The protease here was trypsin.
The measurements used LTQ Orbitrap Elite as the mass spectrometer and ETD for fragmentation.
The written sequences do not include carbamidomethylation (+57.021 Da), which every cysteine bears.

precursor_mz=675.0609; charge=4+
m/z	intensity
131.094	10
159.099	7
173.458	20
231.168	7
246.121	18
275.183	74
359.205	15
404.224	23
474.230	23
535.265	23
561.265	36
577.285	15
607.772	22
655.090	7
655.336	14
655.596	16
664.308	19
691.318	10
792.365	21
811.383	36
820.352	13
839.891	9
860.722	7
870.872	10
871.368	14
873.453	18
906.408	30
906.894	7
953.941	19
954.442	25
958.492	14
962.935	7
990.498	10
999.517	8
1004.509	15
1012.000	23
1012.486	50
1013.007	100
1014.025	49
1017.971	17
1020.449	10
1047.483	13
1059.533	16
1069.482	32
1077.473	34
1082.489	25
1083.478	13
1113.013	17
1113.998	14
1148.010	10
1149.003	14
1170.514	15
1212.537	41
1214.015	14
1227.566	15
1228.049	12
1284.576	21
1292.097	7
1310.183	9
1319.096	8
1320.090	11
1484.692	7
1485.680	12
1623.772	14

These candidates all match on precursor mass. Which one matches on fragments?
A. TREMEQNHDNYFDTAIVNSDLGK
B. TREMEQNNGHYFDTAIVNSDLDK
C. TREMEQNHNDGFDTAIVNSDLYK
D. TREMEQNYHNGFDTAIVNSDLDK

Final answer: B, TREMEQNNGHYFDTAIVNSDLDK. Ion types: c and z; matched: 14 for A, 32 for B, 14 for C and 27 for D.

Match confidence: 0.99
Annotation: 131.094: z1 | 246.121: z2 | 275.183: c2 | 359.205: z3 | 404.224: c3 | 474.230: z4 | 535.265: c4 | 561.265: z5 | 577.285: y5 | 607.772: c10++ | 664.308: c5 | 792.365: c6 | 811.383: z14++ | 820.352: c13++ | 839.891: z15++ | 860.722: z22+++ | 870.872: c14++ | 871.368: c14++ isotope | 906.408: c7 | 953.941: z17++ | 954.442: z17++ isotope | 958.492: z9 | 962.935: c16++ | 1017.971: z18++ | 1020.449: c8 | 1059.533: z10 | 1069.482: c18++ | 1077.473: c9 | 1082.489: z19++ | 1113.013: c19++ | 1148.010: z20++ | 1170.514: c20++ | 1212.537: z21++ | 1284.576: c22++ | 1484.692: z13